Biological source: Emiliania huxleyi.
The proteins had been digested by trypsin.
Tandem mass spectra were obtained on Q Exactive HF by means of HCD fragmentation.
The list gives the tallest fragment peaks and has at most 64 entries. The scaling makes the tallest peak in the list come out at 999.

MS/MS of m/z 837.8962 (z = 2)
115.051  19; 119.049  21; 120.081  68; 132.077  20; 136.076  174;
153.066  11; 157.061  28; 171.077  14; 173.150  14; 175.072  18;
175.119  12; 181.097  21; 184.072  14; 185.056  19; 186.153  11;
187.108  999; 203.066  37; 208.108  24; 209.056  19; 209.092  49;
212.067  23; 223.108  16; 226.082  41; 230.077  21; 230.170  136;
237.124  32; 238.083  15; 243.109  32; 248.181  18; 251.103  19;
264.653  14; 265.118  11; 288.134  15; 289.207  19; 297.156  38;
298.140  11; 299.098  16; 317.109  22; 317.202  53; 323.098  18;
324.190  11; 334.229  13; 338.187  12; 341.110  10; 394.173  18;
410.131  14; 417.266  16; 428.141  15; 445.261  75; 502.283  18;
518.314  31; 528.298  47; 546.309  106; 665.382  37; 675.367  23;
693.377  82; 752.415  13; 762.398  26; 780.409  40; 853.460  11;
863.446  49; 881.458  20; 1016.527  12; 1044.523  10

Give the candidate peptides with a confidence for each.
[TMT6plex]-SQTFSTYSDNQPA
Confidence: 99%

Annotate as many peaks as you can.
y2	187.108
immonium Y	136.076
tag ion	230.170
b3	546.309
b4	693.377
b2	445.261
immonium F	120.081
b1	317.202
b6-H2O	863.446
b3-H2O	528.298
b5	780.409
y3-H2O	297.156
internal SD	203.066
a4	665.382
internal TY-CO	237.124
internal NQ	243.109
a3	518.314
b5-H2O	762.398
b4-H2O	675.367
internal SDN	317.109
internal DN	230.077
b6	881.458
a1	289.207
internal YS	251.103
internal SD-H2O	185.056
internal SD-CO	175.072
a2	417.266
internal YS-CO	223.108
internal SDN-H2O	299.098
a5	752.415
a7	1016.527
a6	853.460
internal TY	265.118
y3-NH3	298.140
b7	1044.523

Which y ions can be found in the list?
y2.

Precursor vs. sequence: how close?
The deviation from the calculated m/z of 837.8941 is +2.5 ppm.

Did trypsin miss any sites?
None were missed.

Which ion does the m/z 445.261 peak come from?
That peak, m/z 445.261, is b2: the first 2 residues (SQ), charge 1+.